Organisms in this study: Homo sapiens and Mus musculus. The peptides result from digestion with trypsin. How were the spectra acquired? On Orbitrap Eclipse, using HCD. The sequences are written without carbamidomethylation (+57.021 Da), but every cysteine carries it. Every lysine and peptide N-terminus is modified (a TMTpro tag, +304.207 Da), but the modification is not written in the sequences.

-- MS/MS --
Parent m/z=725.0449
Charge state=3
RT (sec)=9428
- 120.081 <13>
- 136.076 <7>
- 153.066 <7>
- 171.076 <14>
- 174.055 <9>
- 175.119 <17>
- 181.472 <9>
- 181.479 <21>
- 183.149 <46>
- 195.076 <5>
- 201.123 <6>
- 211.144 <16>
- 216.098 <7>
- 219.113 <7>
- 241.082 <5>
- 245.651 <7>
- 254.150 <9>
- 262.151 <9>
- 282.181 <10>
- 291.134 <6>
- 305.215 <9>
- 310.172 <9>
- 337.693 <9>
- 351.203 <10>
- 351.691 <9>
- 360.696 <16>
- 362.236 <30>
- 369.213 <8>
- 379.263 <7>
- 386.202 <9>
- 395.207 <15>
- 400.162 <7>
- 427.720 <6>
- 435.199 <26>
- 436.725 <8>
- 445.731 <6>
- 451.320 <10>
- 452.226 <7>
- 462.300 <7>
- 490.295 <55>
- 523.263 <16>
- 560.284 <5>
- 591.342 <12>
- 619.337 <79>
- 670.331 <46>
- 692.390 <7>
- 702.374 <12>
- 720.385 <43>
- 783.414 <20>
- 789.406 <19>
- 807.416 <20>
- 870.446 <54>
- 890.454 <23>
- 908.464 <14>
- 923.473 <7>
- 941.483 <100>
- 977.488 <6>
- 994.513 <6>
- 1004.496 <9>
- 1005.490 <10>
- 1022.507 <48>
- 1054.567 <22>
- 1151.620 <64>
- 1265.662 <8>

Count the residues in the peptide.
It has 17 residues.

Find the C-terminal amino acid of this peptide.
Arginine, written R.

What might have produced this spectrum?
  GQETSTNPIASIFAW[+3.9949]SR (fairly high)

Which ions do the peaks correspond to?
941.483 y8 | 619.337 b3 | 1151.620 y10 | 490.295 b2 | 870.446 y7 | 1022.507 b7 | 183.149 int(PI-CO) | 670.331 y5 | 720.385 b4 | 362.236 b1 | 435.199 y3-NH3 | 890.454 b6-H2O | 1054.567 y9 | 807.416 b5 | 783.414 y6 | 789.406 b5-H2O | 175.119 y1 | 523.263 y4 | 211.144 int(PI) | 908.464 b6 | 120.081 Imm-F | 591.342 a3 | 702.374 b4-H2O | 1005.490 b7-H2O isotope | 282.181 int(PIA) | 262.151 y2 | 1004.496 b7-H2O | 305.215 cleaved tag | 369.213 int(PIAS) | 1265.662 y11 | 216.098 int(TN) | 219.113 int(FA) | 452.226 y3 | 923.473 y8-H2O | 462.300 a2 | 692.390 a4 | 201.123 int(SI) | 994.513 a7

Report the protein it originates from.
Isocitrate dehydrogenase [NADP] cytoplasmic (Idh1, O88844, Mus musculus), residues 322 to 338.